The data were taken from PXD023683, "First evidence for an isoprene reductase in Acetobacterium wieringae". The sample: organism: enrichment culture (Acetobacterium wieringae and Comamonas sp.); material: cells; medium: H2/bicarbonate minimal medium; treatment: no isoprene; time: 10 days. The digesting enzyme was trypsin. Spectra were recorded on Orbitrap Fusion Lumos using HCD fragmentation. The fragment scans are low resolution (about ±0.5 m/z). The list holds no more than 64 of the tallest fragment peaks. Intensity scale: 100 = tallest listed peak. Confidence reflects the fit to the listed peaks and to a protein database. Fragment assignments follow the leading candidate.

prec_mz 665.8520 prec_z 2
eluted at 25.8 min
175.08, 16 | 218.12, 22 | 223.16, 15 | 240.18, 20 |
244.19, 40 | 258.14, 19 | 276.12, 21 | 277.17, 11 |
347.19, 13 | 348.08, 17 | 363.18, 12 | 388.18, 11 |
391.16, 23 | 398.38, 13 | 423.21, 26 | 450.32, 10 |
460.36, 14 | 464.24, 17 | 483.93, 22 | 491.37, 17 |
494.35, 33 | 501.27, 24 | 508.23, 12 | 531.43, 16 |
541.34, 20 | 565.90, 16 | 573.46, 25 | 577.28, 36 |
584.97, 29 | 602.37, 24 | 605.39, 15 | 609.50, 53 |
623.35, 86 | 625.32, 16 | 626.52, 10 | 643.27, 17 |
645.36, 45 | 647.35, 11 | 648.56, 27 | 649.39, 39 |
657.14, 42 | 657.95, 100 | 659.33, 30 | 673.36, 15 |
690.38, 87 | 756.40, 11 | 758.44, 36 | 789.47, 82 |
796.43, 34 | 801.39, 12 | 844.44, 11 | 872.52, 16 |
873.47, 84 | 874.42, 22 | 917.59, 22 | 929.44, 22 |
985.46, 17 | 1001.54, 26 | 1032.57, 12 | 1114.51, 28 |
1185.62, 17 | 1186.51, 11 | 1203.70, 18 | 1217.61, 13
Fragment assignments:
ion	m/z
y1+	175.08
y3+	388.18
y5+	645.36
y6+	758.44
y7+	873.47
y8+	1001.54
y8++	501.27
y9++	565.90
y10+	1217.61
y10++	609.50
b7-H2O+	796.43
precursor-H2O++	657.14
y7+ 13C	874.42
Leading candidate: LSEKDIQEVNR
Confidence: confident
PTMs: none; Formula: C55H95N17O21; Error: +0.5 ppm; Share of listed intensity explained: 25%; Bond coverage: 8 of 10; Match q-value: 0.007; Residues the ladder does not order: Q7-E8, V9-N10